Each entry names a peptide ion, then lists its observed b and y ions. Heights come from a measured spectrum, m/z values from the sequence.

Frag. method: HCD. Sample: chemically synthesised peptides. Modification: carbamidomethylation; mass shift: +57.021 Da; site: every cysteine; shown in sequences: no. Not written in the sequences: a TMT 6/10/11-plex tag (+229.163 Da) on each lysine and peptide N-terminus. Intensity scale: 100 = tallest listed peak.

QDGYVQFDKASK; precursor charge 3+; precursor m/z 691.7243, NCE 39
120.081 ... 3 <F immonium>
358.229 ... 37 <b1>
376.276 ... 23 <y1>
446.305 ... 100 <y4^2+>
463.308 ... 28 <y2>
473.256 ... 66 <b2>
503.818 ... 7 <y5^2+>
530.277 ... 18 <b3>
534.345 ... 24 <y3>
577.353 ... 10 <y6^2+>
641.382 ... 10 <y7^2+>
690.916 ... 8 <y8^2+>
693.341 ... 34 <b4>
770.414 ... 7 <b9^2+>
772.448 ... 3 <y9^2+>
792.409 ... 19 <b5>
800.959 ... 18 <y10^2+>
805.933 ... 5 <b10^2+>
858.472 ... 13 <y11^2+>
891.603 ... 7 <y4>
920.468 ... 10 <b6>
1006.630 ... 5 <y5>
1067.536 ... 4 <b7>
1153.698 ... 5 <y6>
1182.563 ... 15 <b8>
1281.757 ... 3 <y7>
1380.825 ... 1 <y8>

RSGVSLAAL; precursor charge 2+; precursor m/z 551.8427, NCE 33
132.102 ... 13 <y1>
203.139 ... 19 <y2>
274.176 ... 3 <y3>
315.200 ... 1 <b4^2+>
358.716 ... 10 <b5^2+>
386.271 ... 2 <b1>
415.258 ... 29 <b6^2+>
450.777 ... 100 <b7^2+>
486.295 ... 85 <b8^2+>
530.325 ... 1 <b3>
629.393 ... 2 <b4>
716.425 ... 4 <b5>
829.509 ... 8 <b6>
900.546 ... 14 <b7>
971.584 ... 6 <b8>

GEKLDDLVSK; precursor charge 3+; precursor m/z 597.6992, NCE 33
287.192 ... 2 <b1>
376.276 ... 6 <y1>
387.250 ... 5 <b3^2+>
416.234 ... 4 <b2>
443.792 ... 6 <b4^2+>
463.308 ... 23 <y2>
501.305 ... 68 <b5^2+>
558.819 ... 100 <b6^2+>
562.376 ... 13 <y3>
615.361 ... 21 <b7^2+>
664.895 ... 14 <b8^2+>
675.460 ... 28 <y4>
688.432 ... 4 <y8^2+>
708.411 ... 3 <b9^2+>
790.487 ... 16 <y5>
905.514 ... 2 <y6>
1018.598 ... 1 <y7>
1116.630 ... 1 <b6>

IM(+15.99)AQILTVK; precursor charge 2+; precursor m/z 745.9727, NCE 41
343.254 ... 79 <b1>
376.276 ... 100 <y1>
475.344 ... 50 <y2>
490.290 ... 16 <b2>
561.327 ... 9 <b3>
576.392 ... 70 <y3>
689.385 ... 12 <b4>
689.476 ... 54 <y4>
802.560 ... 19 <y5>
915.553 ... 7 <b6>
930.619 ... 12 <y6>
1001.656 ... 16 <y7>
1016.601 ... 4 <b7>
1115.670 ... 2 <b8>

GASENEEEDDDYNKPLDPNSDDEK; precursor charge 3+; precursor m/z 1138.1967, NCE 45
287.192 ... 58 <b1>
358.229 ... 48 <b2>
376.276 ... 64 <y1>
445.261 ... 40 <b3>
505.318 ... 88 <y2>
574.303 ... 45 <b4>
620.345 ... 45 <y3>
688.346 ... 39 <b5>
735.372 ... 8 <y4>
817.389 ... 38 <b6>
822.404 ... 23 <y5>
936.447 ... 9 <y6>
946.432 ... 24 <b7>
1033.500 ... 100 <y7>
1075.474 ... 13 <b8>
1076.490 ... 5 <b15^2+>
1148.527 ... 7 <y8>
1190.501 ... 15 <b9>
1305.528 ... 15 <b10>
1358.664 ... 6 <y10>
1420.555 ... 20 <b11>

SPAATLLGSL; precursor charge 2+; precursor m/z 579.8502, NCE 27
132.102 ... 11 <y1>
219.134 ... 26 <y2>
276.155 ... 13 <y3>
317.202 ... 3 <b1>
389.239 ... 11 <y4>
485.292 ... 3 <b3>
502.324 ... 3 <y5>
556.329 ... 13 <b4>
657.377 ... 56 <b5>
770.461 ... 100 <b6>
883.545 ... 41 <b7>
940.567 ... 24 <b8>
1027.599 ... 2 <b9>

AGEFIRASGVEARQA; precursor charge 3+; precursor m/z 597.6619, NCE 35
120.081 ... 21 <F immonium>
218.114 ... 12 <y2>
301.207 ... 17 <b1>
358.229 ... 5 <b2>
374.215 ... 21 <y3>
445.252 ... 88 <y4>
452.266 ... 29 <b6^2+>
487.271 ... 64 <b3>
487.785 ... 5 <b7^2+>
522.781 ... 5 <y10^2+>
531.301 ... 26 <b8^2+>
559.811 ... 14 <b9^2+>
579.323 ... 5 <y11^2+>
609.346 ... 38 <b10^2+>
634.340 ... 74 <b4>
652.857 ... 21 <y12^2+>
673.363 ... 12 <y6>
673.867 ... 100 <b11^2+>
709.385 ... 26 <b12^2+>
730.384 ... 21 <y7>
745.889 ... 10 <y14^2+>
747.424 ... 17 <b5>
817.416 ... 90 <y8>
888.453 ... 31 <y9>